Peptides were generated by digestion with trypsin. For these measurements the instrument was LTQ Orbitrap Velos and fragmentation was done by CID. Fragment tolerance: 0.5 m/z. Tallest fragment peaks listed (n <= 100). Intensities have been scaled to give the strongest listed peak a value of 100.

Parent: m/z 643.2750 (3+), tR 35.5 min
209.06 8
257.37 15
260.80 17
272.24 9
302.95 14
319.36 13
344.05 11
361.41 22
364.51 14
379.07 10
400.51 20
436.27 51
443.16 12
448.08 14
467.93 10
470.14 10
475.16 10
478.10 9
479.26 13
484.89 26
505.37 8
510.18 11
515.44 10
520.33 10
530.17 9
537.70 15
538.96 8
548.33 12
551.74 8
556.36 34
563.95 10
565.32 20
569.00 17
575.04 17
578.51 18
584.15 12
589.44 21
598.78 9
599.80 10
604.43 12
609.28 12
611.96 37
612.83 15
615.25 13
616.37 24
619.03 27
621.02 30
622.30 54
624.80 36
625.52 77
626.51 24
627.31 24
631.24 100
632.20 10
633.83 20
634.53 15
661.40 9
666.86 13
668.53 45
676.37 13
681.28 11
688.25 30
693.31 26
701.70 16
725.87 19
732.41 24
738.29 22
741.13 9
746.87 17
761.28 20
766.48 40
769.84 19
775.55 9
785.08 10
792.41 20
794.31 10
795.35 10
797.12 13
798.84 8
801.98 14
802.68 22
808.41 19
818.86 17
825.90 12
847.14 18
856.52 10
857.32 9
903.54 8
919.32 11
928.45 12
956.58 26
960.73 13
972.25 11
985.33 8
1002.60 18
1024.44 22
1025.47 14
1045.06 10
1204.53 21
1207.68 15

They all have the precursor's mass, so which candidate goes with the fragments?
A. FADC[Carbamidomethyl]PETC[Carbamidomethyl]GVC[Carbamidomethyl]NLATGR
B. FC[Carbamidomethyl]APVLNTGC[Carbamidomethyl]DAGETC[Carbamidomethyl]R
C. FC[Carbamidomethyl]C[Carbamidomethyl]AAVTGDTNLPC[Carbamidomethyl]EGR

Candidate B. Matched b and y ions per candidate: 2 for A, 16 for B and 4 for C.

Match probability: 0.99
Fragment annotation:
| m/z | ion |
|---|---|
| 436.27 | y3 |
| 565.32 | y4 |
| 622.30 | y5 |
| 693.31 | y6 |
| 808.41 | y7 |
| 484.89 | y8++ |
| 563.95 | y10++ |
| 621.02 | y11++ |
| 775.55 | y14++ |
| 688.25 | b6 |
| 903.54 | b8 |
| 746.87 | b14++ |
| 611.96 | y11-H2O++ |
| 668.53 | y12-H2O++ |
| 766.48 | y14-H2O++ |